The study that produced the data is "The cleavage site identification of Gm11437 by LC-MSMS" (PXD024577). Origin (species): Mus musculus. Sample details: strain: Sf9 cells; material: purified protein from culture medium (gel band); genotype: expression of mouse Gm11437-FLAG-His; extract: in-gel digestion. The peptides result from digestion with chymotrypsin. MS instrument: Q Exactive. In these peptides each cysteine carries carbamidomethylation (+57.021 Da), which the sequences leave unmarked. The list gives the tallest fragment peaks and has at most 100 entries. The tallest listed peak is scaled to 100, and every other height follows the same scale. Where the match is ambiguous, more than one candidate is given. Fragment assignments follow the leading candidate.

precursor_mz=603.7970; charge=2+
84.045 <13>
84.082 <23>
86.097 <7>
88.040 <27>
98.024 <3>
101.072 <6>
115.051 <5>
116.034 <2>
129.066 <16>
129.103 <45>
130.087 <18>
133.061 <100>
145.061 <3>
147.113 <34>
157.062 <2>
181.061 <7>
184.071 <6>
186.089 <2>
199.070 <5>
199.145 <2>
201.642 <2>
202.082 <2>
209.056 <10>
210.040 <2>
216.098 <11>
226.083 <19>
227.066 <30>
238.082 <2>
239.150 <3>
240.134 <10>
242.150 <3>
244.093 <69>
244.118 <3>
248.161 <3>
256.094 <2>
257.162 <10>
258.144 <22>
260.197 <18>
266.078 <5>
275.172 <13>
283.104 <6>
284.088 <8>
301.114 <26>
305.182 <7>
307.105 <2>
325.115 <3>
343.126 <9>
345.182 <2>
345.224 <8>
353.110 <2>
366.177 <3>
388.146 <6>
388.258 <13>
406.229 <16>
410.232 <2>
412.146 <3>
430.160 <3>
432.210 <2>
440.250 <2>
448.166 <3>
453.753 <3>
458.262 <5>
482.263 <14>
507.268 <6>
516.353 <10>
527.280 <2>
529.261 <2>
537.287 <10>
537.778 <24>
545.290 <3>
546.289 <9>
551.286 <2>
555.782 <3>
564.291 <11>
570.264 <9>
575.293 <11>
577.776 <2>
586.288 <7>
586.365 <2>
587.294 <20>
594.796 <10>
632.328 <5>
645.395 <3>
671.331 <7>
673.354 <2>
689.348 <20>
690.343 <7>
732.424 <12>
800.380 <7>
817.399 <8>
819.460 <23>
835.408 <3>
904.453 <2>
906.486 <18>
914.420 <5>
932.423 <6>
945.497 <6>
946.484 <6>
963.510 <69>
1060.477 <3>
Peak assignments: 147.113: y1+ +K; 275.172: y2+ +Q; 388.258: y3+ +I; 516.353: y4+ +K; 645.395: y5+ +E; 732.424: y6+ +S; 819.460: y7+ +S; 410.232: y7++; 906.486: y8+ +S; 453.753: y8++; 963.510: y9+ +G; 482.263: y9++; 546.289: y10++ +Q; 244.093: b2+ +DQ; 301.114: b3+ +G; 388.146: b4+ +S; 932.423: b9+; 1060.477: b10+ +Q; 129.103: y1-H2O+; 130.087: y1-NH3+; 257.162: y2-H2O+; 258.144: y2-NH3+; 945.497: y9-H2O+; 946.484: y9-NH3+; 537.287: y10-H2O++; 537.778: y10-NH3++; 226.083: b2-H2O+; 227.066: b2-NH3+; 283.104: b3-H2O+; 284.088: b3-NH3+; 914.420: b9-H2O+; 88.040: a1+; 216.098: a2+; 594.796: p-H2O++; 145.061: internal GS; 186.089: internal QG; 242.150: internal IQ; 432.210: internal SSEK; 458.262: internal SEKI; 84.045: E-H2O immonium; 84.082: K-NH3 immonium; 86.097: L/I immonium; 101.072: Q immonium
Candidates:
#1 DQGSSSEKIQK [highly likely]
Modified residues: none; Mass error: -7.7 ppm; Backbone bonds with an ion: 10 of 10; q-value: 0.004; Organism: Bos taurus; Measured neutral mass: 1205.579 Da; Specificity: one end was not made by the enzyme; Residues the ladder does not order: none